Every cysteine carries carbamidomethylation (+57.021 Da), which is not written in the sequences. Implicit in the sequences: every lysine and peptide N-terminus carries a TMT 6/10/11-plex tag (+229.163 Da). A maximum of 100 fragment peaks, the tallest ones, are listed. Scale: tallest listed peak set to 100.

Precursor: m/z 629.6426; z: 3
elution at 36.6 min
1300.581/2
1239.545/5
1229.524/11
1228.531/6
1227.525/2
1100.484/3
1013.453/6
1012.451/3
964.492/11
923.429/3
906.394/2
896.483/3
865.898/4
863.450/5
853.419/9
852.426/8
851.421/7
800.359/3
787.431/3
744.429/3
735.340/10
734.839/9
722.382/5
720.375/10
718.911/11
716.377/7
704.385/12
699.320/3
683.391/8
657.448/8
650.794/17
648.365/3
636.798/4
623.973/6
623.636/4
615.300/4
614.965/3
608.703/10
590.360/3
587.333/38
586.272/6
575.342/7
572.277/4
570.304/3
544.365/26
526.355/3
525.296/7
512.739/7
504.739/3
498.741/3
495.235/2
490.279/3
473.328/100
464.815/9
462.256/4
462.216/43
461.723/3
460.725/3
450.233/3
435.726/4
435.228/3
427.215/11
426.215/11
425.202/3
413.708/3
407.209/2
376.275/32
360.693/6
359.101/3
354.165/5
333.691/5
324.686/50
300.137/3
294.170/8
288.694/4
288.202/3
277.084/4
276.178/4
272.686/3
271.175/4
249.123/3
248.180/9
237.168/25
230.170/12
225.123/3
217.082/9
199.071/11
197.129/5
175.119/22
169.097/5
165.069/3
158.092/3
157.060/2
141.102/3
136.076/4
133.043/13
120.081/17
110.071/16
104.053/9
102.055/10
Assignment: RFDCDTFEPAMLR
ID confidence: high, 99%
Modifications: only the fixed ones; Formula: C79[13C]4H128N21[15N]O24S2; Calculated mass: 1885.9018 Da; Precursor error: +2.2 ppm; Share of listed intensity explained: 40%; Cleavages seen: 9 of 12; Protein: Histidinol dehydrogenase (hisD, A0ABX6NEK1); Protein positions: 56-68; Neutral mass: 1885.906 Da; Stretches of unproven order: R1-D3, C4-D5
Peak identities: 102.055 immonium E, 104.053 immonium M, 120.081 immonium F, 133.043 immonium C(cam), 158.092 y(1)-NH3+, 175.119 y(1)+, 230.170 whole tag, 271.175 y(2)-NH3+, 288.202 y(2)+, 294.170 y(5)++, 300.137 internal PAM, 324.686 b(3)++, 462.216 b(5)++, 490.279 y(4)+, 512.739 b(6)++, 570.304 y(5)-NH3+, 586.272 b(7)++, 587.333 y(5)+, 623.636 precursor-H2O+++, 623.973 precursor-H2O+++ M+1, 648.365 b(3)+, 650.794 b(8)++, 699.320 b(9)++, 716.377 y(6)+, 734.839 b(10)++, 735.340 b(10)++ M+1, 800.359 b(11)++, 863.450 y(7)+, 906.394 b(5)-NH3+, 923.429 b(5)+, 964.492 y(8)+, 1239.545 y(10)+, 1300.581 b(8)+
Another precursor seems to contribute: TMLEM[Oxidation]CSEIAPK (3+, m/z 628.66): 376.275 y(1)+, 462.256 b(2)+, 473.328 y(2)+, 544.365 y(3)+, 575.342 b(3)+, 657.448 y(4)+, 704.385 b(4)+, 851.421 b(5)+, 1227.525 b(8)+

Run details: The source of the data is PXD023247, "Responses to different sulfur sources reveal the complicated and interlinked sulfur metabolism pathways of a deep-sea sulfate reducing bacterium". This sample is of Oceanidesulfovibrio marinus origin. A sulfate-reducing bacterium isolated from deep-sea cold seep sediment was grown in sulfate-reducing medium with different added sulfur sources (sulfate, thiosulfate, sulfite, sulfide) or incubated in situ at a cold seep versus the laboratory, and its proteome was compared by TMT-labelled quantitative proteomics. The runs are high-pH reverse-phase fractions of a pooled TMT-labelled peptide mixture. Sample details: run type: fraction series; strain: CS1; material: cells. Digestion protease: trypsin. Fragment spectra were generated by HCD and measured on Q Exactive Plus.